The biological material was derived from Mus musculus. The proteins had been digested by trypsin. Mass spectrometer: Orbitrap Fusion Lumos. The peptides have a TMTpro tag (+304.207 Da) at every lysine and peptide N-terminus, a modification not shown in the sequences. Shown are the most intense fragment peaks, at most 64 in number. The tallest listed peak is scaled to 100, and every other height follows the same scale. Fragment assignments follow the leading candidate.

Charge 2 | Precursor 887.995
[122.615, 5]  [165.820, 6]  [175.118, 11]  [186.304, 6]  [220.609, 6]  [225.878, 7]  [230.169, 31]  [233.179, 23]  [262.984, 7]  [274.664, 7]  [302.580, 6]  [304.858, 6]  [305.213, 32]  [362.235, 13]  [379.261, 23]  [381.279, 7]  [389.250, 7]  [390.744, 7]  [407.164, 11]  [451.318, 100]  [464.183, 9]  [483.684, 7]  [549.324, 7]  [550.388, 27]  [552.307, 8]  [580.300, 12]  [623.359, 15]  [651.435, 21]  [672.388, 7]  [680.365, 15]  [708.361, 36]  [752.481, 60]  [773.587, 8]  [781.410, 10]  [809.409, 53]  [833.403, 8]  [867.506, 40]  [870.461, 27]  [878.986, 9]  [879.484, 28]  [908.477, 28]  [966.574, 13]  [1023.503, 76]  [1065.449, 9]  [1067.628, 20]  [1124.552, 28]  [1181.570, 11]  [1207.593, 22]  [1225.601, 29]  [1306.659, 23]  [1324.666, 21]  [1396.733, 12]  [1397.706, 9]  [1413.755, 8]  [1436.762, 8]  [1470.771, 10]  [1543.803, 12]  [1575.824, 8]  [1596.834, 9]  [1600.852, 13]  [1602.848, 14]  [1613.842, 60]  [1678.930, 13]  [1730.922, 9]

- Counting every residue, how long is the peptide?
  10 amino acid residues.

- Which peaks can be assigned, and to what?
  451.318 = y1 +K | 550.388 = y2 +V | 651.435 = y3 +T | 752.481 = y4 +T | 867.506 = y5 +D | 966.574 = y6 +V | 1067.628 = y7 +T | 1413.755 = y9 +W(diox)Q | 362.235 = b1 +G | 580.300 = b2 +W(diox) | 708.361 = b3 +Q | 809.409 = b4 +T | 908.477 = b5 +V | 1023.503 = b6 +D | 1124.552 = b7 +T | 1225.601 = b8 +T | 1324.666 = b9 +V | 1396.733 = y9-NH3 | 1207.593 = b8-H2O | 1306.659 = b9-H2O | 552.307 = a2 | 680.365 = a3 | 781.410 = a4 | 878.986 = precursor-H2O^2 | 879.484 = precursor-NH3^2 | 305.213 = intact tag

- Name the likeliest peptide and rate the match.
  GW(diox)QTVDTTVK [fairly high]